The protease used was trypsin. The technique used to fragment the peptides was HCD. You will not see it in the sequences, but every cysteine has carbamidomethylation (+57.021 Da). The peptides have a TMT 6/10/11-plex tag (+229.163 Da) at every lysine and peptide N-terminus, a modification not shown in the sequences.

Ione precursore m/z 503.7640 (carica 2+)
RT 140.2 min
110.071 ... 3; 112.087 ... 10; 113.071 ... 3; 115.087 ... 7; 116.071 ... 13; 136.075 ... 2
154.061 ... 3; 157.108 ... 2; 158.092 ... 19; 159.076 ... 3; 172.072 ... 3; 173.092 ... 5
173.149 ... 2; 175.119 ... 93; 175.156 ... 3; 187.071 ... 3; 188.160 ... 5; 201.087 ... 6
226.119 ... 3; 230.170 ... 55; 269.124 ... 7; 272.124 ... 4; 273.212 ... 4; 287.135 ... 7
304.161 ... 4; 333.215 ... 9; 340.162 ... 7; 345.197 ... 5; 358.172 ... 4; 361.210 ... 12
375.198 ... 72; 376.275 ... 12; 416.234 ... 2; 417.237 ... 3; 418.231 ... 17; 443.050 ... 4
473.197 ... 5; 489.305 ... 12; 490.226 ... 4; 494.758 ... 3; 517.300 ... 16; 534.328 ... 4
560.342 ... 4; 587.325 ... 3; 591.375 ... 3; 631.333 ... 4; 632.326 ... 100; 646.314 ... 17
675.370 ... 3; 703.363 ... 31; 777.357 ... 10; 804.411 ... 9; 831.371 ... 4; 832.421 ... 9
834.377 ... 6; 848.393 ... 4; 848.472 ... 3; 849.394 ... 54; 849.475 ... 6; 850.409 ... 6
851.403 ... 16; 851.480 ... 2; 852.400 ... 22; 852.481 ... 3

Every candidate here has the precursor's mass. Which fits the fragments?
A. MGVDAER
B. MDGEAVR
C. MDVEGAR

The answer is A, MGVDAER. Compare the matched b and y ions: 10 for A, 4 for B and 4 for C.

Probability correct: 0.99
Marked peaks: 175.119: y1 | 304.161: y2 | 375.198: y3 | 490.226: y4 | 646.314: y6 | 361.210: b1 | 418.231: b2 | 517.300: b3 | 632.326: b4 | 703.363: b5 | 157.108: y1-H2O | 158.092: y1-NH3 | 287.135: y2-NH3 | 358.172: y3-NH3 | 473.197: y4-NH3 | 333.215: a1 | 489.305: a3 | 675.370: a5 | 494.758: prec-H2O(2+) | 159.076: int. DA-CO | 173.092: int. AE-CO | 187.071: int. DA | 201.087: int. AE | 272.124: int. GVD | 112.087: imm(R-NH3) | 230.170: cleaved tag